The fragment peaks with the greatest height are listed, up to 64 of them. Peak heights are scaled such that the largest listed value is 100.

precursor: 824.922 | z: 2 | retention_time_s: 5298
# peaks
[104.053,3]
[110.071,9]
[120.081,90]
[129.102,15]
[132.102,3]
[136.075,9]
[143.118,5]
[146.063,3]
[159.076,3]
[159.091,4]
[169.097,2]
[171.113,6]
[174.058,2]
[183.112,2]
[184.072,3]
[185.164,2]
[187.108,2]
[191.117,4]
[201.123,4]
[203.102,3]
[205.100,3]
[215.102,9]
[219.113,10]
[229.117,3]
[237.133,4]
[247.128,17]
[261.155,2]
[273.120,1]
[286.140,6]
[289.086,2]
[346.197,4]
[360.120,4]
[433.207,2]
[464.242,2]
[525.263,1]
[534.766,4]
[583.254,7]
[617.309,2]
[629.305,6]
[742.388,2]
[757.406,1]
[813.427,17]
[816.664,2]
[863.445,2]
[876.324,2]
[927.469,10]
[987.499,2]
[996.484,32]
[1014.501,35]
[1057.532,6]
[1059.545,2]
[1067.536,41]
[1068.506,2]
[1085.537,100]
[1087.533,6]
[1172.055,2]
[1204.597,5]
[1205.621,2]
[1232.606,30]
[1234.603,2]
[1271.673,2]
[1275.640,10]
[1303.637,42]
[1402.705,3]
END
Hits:
- (+42.01)-MDALRLANSAFAVDL (0.99)
PTMs: acetylation on the N-terminus
Protein match: Serpin B5 (Serpinb5, P70124)
Position in protein: 1-15
Peak annotations: 104.053 (immonium M), 120.081 (immonium F), 132.102 (y1+), 143.118 (AV-CO internal), 146.063 (a1+), 159.076 (SA internal), 171.113 (AV internal), 174.058 (b1+), 187.108 (VD-CO internal), 191.117 (AF-CO internal), 215.102 (VD internal), 219.113 (AF internal), 229.117 (y2-H2O+), 247.128 (y2+), 273.120 (ANS internal), 286.140 (AVD internal), 289.086 (b2+), 346.197 (y3+), 360.120 (b3+), 433.207 (FAVD internal), 464.242 (b8++), 629.305 (b5+), 742.388 (b6+), 813.427 (b7+), 927.469 (b8+), 996.484 (b9-H2O+), 1014.501 (b9+), 1067.536 (b10-H2O+), 1068.506 (b10-NH3+), 1085.537 (b10+), 1232.606 (b11+), 1275.640 (a12+), 1303.637 (b12+), 1402.705 (b13+)

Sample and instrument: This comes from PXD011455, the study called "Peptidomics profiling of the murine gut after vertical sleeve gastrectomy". Sample origin: Mus musculus. Experimental condition: extract: 80% acetonitrile supernatant, HLB solid phase extraction, reduced and alkylated peptides. The peptides went into the measurement without being digested by a protease. MS used: Q Exactive.